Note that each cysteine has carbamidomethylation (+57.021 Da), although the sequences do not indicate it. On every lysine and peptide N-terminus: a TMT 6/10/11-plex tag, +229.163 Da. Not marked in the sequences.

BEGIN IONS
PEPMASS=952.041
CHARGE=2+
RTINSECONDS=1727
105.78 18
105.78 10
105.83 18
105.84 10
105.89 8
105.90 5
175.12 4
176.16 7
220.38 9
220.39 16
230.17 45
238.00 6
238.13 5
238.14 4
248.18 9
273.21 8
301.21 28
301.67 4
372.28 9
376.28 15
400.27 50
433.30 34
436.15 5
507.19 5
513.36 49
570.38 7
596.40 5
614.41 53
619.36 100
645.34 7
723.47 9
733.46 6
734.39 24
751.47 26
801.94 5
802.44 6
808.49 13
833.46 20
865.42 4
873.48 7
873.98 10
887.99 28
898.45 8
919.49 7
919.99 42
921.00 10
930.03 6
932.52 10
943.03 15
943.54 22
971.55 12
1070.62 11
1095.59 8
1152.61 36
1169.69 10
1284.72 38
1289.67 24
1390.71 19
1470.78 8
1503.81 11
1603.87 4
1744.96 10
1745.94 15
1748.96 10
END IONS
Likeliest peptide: AVLTHGYVVDGEGK (prob. 0.99)
PTMs: only the fixed ones
Chemical formula: C80[13C]8H141N19[15N]2O25
Calculated monoisotopic mass: 1902.0617 Da
Source protein: Isoleucine--tRNA ligase (ileS, A0A6P1ZMJ1)
Organism: Oceanidesulfovibrio marinus
Observed mass: 1902.067 Da
Order taken from the database: G11-E12
Ions assigned:
  230.17 tag ion
  273.21 a(1)
  301.21 b(1)
  372.28 a(2)
  376.28 y(1)
  400.27 b(2)
  433.30 y(2)
  513.36 b(3)
  596.40 b(4)-H2O
  614.41 b(4)
  619.36 y(4)
  645.34 y(10)^2+
  723.47 a(5)
  733.46 b(5)-H2O
  734.39 y(5)
  751.47 b(5)
  801.94 y(13)^2+
  802.44 y(13)^2+ iso1
  808.49 b(6)
  833.46 y(6)
  932.52 y(7)
  943.03 precursor-H2O^2+
  943.54 precursor-H2O^2+ iso1
  971.55 b(7)
  1070.62 b(8)
  1095.59 y(8)
  1152.61 y(9)
  1169.69 b(9)
  1284.72 b(10)
  1289.67 y(10)
  1390.71 y(11)
  1470.78 b(12)
  1503.81 y(12)

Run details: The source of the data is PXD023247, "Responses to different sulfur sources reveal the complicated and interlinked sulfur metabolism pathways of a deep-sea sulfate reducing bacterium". Origin (species): Oceanidesulfovibrio marinus. Experimental condition: run type: fraction series; strain: CS1; material: cells. Proteolysis was carried out with trypsin. Spectra were recorded on Q Exactive Plus using HCD fragmentation.